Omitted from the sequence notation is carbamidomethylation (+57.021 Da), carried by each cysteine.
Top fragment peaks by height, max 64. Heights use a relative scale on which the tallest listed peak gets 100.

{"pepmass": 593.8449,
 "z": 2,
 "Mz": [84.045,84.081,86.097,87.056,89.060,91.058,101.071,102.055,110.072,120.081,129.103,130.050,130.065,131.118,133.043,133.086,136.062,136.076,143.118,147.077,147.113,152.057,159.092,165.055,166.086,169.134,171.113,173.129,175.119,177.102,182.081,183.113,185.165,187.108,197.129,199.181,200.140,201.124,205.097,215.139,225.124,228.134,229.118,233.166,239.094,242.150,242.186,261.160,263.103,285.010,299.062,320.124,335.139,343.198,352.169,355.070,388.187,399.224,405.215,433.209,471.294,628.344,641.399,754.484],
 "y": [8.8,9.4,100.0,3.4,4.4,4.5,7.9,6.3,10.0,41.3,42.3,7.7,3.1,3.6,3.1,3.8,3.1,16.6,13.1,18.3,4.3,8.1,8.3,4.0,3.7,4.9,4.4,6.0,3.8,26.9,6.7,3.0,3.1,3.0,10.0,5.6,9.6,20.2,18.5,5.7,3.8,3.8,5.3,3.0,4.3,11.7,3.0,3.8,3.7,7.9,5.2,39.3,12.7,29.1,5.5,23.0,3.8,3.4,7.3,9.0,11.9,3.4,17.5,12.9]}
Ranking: {"GFDILGIKPVQ": "99%"}
Formula: C56H91N13O15
Share of listed intensity explained: 59%
From protein: Arginine--tRNA ligase, cytoplasmic (Rars1, Q9D0I9)
Species: Mus musculus
Termini: one end was not made by the enzyme
Fragment ions: 147.077 is y1, 343.198 is y3, 471.294 is y4, 641.399 is y6, 754.484 is y7, 205.097 is b2, 320.124 is b3, 433.209 is b4, 130.050 is y1-NH3, 228.134 is y2-H2O, 229.118 is y2-NH3, 177.102 is a2, 405.215 is a4, 143.118 is internal LG-CO, 169.134 is internal PV-CO, 171.113 is internal LG, 197.129 is internal PV, 242.186 is internal IK, 263.103 is internal FD, 399.224 is internal DILG, 84.045 is imm(Q-NH3), 84.081 is imm(K-NH3), 86.097 is imm(L/I), 101.071 is imm(Q), 120.081 is imm(F)

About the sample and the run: Source species: Mus musculus. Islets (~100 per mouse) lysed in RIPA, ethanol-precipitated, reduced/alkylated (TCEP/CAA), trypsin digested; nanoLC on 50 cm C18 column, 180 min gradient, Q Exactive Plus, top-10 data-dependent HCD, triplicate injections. Sample conditions: strain: NOD; material: pancreatic islets. The protein sample was treated with trypsin for digestion. The software merged each recognised isotope cluster into one peak at charge 1.